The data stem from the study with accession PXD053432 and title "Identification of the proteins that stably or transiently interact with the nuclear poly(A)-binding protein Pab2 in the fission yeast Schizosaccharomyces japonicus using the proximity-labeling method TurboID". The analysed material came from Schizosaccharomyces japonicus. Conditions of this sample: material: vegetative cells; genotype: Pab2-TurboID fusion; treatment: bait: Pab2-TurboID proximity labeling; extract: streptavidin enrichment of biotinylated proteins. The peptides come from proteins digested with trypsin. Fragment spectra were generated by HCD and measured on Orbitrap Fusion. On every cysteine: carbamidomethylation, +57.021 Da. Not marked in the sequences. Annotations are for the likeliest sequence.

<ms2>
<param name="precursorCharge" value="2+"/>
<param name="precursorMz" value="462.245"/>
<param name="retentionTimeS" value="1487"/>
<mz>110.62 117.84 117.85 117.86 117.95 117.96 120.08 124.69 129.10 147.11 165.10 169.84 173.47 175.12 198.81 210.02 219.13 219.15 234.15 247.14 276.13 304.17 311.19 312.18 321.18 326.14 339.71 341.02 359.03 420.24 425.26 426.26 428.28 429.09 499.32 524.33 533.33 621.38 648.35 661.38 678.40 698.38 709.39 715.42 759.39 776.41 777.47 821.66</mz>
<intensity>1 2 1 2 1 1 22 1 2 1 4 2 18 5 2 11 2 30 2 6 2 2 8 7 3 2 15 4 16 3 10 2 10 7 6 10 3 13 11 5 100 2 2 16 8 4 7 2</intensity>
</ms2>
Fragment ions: 120.08 imm F, 648.35 y6, 759.39 y7-NH3, 776.41 y7, 420.24 y4, 533.33 y5, 321.18 y3, 276.13 b2, 234.15 y2, 129.10 y1-H2O, 147.11 y1
Top hit: FQDLVSSK
Certainty: 99%
Calculated mass: 922.4760 Da
Share of listed intensity explained: 16%
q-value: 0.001
Source protein: U1 snRNP-associated protein Usp107 (usp107, B6K634)
Taxon: Schizosaccharomyces japonicus
Precursor neutral mass: 922.475 Da
Residues the ladder does not order: none